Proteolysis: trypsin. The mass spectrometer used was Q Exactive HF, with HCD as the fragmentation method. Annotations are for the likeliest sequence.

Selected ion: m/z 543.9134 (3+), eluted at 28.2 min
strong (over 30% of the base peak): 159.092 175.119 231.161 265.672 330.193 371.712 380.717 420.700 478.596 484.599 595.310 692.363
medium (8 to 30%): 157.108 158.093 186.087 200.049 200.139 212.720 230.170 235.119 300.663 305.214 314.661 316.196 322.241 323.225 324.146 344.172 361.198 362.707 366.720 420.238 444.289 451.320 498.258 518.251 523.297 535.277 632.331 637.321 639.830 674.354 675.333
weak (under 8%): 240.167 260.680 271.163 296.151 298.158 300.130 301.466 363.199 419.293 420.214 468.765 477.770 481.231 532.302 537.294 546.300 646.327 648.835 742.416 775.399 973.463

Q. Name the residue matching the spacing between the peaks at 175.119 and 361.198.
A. The gap comes to 186.079. The residue that fits is tryptophan (W), residue mass 186.079.

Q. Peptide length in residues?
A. It has 9 residues.

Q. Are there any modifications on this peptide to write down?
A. The answer is yes: a TMTpro tag on the N-terminus, phosphorylation on S2 and phosphorylation on T4.

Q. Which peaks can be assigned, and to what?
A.
175.119 y1 +R
361.198 y2 +W
498.258 y3 +H
595.310 y4 +P
298.158 y4^2
692.363 y5 +P
231.161 b1^2 +[TMTpro]-R
314.661 b2^2 +S[Phospho]
157.108 y1-18
158.093 y1-17
344.172 y2-17
481.231 y3-17
675.333 y5-17
775.399 y6-98
265.672 b2-98^2
330.193 b3-98^2
420.700 b4-98^2
235.119 internal PH
296.151 internal HW-28
324.146 internal HW
518.251 internal PPHW
159.092 imm(W)
305.214 cleaved tag

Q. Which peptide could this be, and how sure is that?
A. [TMTpro]-RS[Phospho]ET[Phospho]PPHWR [0.99]

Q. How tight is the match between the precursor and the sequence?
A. The theoretical value, m/z 543.9135, yields a relative error of -0.2 ppm.

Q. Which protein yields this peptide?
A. Peptidyl-prolyl cis-trans isomerase G (Ppig, A2AR02), residues 353 to 361.